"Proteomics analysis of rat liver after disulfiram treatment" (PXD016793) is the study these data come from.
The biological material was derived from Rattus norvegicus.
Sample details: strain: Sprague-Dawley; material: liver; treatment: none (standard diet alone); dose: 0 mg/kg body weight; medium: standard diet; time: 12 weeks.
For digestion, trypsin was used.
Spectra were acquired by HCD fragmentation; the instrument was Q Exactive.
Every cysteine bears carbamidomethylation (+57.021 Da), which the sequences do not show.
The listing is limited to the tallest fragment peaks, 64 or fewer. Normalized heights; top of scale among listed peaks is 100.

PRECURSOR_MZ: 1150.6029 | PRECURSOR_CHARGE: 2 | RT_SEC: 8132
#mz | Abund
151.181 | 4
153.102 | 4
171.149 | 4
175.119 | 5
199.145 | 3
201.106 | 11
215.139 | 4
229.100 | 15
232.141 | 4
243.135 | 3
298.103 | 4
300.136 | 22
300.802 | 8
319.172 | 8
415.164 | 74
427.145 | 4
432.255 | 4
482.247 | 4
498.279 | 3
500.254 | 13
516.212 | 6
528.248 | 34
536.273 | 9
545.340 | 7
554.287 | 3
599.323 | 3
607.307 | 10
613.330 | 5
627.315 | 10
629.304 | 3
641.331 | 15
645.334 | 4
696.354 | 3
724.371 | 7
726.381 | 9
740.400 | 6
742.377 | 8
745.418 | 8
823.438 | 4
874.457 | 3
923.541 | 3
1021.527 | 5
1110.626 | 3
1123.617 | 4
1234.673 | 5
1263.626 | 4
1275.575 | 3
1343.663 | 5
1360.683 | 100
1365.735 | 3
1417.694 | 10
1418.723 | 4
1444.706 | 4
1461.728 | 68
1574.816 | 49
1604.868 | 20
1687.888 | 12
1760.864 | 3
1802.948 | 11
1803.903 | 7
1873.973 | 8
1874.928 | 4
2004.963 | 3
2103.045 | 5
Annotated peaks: 175.119 = y1 +R; 232.141 = y2 +G; 319.172 = y3 +S; 432.255 = y4 +L; 545.340 = y5 +L; 745.418 = y7 +AE; 874.457 = y8 +E; 1021.527 = y9 +F; 1263.626 = y11 +NQ; 1360.683 = y12 +P; 1461.728 = y13 +T; 1574.816 = y14 +I; 1687.888 = y15 +I; 1802.948 = y16 +D; 1873.973 = y17 +A; 199.145 = b2 +VV; 498.279 = b5 +PMA; 726.381 = b7 +DI; 1343.663 = y12-NH3; 1444.706 = y13-NH3; 171.149 = a2; 201.106 = int PM-CO; 215.139 = int IT; 229.100 = int PM; 243.135 = int EL; 300.136 = int PMA; 415.164 = int PMAD; 528.248 = int PMADI; 641.331 = int PMADII
Candidates, best first:
1. VVPMADIITPNQFEAELLSGR: high, 99%
Theoretical neutral mass: 2299.1882 Da
Error: +1.3 ppm
Bonds covered: 16 of 20
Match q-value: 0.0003
Measured neutral mass: 2299.191 Da